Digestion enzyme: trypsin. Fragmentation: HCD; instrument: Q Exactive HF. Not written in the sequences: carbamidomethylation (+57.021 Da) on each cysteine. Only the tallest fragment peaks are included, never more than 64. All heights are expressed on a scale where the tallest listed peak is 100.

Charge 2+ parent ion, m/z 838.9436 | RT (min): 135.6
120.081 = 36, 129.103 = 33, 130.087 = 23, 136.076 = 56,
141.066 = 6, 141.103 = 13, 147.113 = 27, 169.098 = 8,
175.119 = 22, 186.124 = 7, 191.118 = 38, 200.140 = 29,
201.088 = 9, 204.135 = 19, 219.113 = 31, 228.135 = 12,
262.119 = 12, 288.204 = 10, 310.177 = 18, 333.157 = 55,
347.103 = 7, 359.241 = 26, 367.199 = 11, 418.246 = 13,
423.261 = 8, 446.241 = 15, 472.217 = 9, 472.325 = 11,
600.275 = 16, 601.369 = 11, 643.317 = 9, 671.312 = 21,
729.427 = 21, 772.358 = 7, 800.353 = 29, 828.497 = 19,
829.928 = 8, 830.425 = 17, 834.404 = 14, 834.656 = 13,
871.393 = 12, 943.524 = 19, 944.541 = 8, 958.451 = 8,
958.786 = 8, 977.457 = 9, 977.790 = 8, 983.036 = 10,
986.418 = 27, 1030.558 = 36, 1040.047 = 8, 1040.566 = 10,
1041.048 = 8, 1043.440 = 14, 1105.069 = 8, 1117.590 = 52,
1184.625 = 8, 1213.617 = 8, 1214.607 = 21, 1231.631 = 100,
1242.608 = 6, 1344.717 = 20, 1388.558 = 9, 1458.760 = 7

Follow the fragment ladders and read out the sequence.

Neutral mass 1675.873 Da (precursor m/z 838.9436, 2+).

y ions in order from the C-terminus, measured from water plus a proton (19.018):
y1 175.119: +156.101 = R
y2 288.204: +113.085 = L/I
y3 359.241: +71.037 = A
y4 472.325: +113.084 = L/I
y5 601.369: +129.044 = E
y6 729.427: +128.058 = Q
y7 828.497: +99.070 = V
y8 943.524: +115.027 = D
y9 1030.558: +87.034 = S
y10 1117.590: +87.032 = S
y11 1231.631: +114.041 = N
y12 1344.717: +113.086 = L/I
y13 1458.760: +114.043 = N
The whole peptide (MH+) lies 218.12 above the last y ion, matching perhaps A + F (order unknown)

b ladder (N-terminus first), start = proton (1.007):
b2 219.113: +218.106 = perhaps A + F (order unknown)
b3 333.157: +114.044 = N
b4 446.241: +113.084 = L/I

Putting the steps together: [218.106]NLNSSDVQELALR. This is not a full sequence. I and L are not distinguished.

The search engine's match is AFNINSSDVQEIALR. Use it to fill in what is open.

- AF: calculated 218.106, observed 218.106
Peptide mass: 1675.853 Da (calculated).

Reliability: almost certain
Annotated peaks:
imm F	120.081
y1	175.119
a2	191.118
int NI-CO	200.140
b2	219.113
int NI	228.135
int FN	262.119
y2	288.204
b3	333.157
y3	359.241
a4	418.246
b4	446.241
y4	472.325
y5	601.369
y6	729.427
y7	828.497
precursor-H2O++	829.928
precursor-NH3++	830.425
y8	943.524
y9	1030.558
y10	1117.590
y11-H2O	1213.617
y11-NH3	1214.607
y11	1231.631
y12	1344.717
y13	1458.760